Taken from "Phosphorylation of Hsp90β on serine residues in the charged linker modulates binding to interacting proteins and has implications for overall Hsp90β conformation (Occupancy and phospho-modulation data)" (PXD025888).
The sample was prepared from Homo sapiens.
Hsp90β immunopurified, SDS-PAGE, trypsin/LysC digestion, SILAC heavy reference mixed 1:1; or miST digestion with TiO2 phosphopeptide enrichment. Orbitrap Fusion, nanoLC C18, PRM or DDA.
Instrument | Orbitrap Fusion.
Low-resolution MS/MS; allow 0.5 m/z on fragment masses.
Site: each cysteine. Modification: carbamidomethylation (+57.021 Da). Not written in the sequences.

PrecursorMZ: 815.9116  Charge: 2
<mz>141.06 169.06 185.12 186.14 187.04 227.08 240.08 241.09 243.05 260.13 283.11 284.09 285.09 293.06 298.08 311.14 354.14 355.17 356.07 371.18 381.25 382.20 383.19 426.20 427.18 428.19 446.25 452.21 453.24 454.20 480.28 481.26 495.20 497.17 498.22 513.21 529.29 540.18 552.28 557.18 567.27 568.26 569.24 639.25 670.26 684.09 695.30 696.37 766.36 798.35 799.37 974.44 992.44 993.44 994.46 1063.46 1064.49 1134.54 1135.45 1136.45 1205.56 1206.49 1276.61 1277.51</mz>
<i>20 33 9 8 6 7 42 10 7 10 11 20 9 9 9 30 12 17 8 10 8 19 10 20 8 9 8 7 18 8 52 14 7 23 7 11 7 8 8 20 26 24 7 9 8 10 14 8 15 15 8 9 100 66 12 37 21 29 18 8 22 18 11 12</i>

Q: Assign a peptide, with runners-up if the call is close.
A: GEPAAAAAPEAGASPVEK[+8.0142]
Estimated confidence: firm
Alternative assignments: none close

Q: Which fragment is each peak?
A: 992.44 -> y10 | 480.28 -> y4 | 1063.46 -> y11 | 169.06 -> b2-18 | 1134.54 -> y12 | 567.27 -> y5 | 568.26 -> b7 | 497.17 -> b6 | 1205.56 -> y13 | 1064.49 -> b13 | 284.09 -> b3 or y2 | 426.20 -> b5 | 1206.49 -> y13 iso1 | 1135.45 -> y12 iso1 | 355.17 -> b4 | 766.36 -> y8 | 481.26 -> y4 iso1 | 695.30 -> y7 | 1276.61 -> y14 | 383.19 -> y3 | 639.25 -> b8 | 974.44 -> y10-18 | 696.37 -> y7 iso1 | 540.18 -> a7 | 569.24 -> b7 iso1 | 498.22 -> b6 iso1 | 187.04 -> b2

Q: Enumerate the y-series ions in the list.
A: y3, y4, y5, y7, y8, y10, y11, y12, y13 and y14.

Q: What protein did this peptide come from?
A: Myristoylated alanine-rich C-kinase substrate (MARCKS, P29966), residues 88 to 105.

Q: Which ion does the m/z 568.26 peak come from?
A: The peak at m/z 568.26 is b7: the first 7 residues (GEPAAAA), charge 1+.

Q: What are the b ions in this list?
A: b2, b4, b5, b6, b7, b8 and b13.